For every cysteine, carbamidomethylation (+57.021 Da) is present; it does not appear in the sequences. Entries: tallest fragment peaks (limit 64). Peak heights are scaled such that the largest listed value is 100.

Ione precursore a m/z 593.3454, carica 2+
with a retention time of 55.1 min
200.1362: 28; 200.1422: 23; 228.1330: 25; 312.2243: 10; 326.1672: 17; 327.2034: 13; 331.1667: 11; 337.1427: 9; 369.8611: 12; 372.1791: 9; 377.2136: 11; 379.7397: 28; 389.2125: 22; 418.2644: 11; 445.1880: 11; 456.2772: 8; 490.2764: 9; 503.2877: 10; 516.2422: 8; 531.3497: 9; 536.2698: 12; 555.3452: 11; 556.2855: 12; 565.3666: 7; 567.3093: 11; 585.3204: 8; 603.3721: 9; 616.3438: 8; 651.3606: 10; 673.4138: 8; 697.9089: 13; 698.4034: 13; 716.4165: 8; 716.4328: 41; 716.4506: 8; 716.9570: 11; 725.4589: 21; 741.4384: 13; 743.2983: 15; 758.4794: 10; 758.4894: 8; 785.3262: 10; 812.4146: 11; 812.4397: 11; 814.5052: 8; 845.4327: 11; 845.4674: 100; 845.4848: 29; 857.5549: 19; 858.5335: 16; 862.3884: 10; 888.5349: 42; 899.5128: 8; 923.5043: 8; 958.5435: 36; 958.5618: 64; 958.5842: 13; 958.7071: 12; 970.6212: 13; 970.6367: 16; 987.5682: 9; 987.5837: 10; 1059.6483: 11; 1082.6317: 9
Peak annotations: 389.2125 is y3+, 716.4328 is y6+, 845.4674 is y7+, 958.5618 is y8+, 228.1330 is b2+, 456.2772 is int(TLLQ)
Top candidate: NIIETLLQNK (prob. 0.90)
Chemical formula: C52H92N14O17 | Error: -0.2 ppm | Explained intensity: 26% | Cleavages seen: 4 of 9 | Protein: UDP-N-acetylglucosamine 2-epimerase (NEF87_004311, A0ABY6HWX1) | Position in protein: 227-236 | Order taken from the database: N1-I2, T5-L7, Q8-K10

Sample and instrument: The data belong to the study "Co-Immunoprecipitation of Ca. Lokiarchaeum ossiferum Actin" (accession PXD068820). This sample is of Candidatus Lokiarchaeum ossiferum origin. The sample: material: formaldehyde-crosslinked cell lysate; treatment: anti-Lokiactin antibody pull-down; extract: immunoprecipitation, on-bead digest. The digesting enzyme was trypsin. The spectra were recorded on timsTOF HT.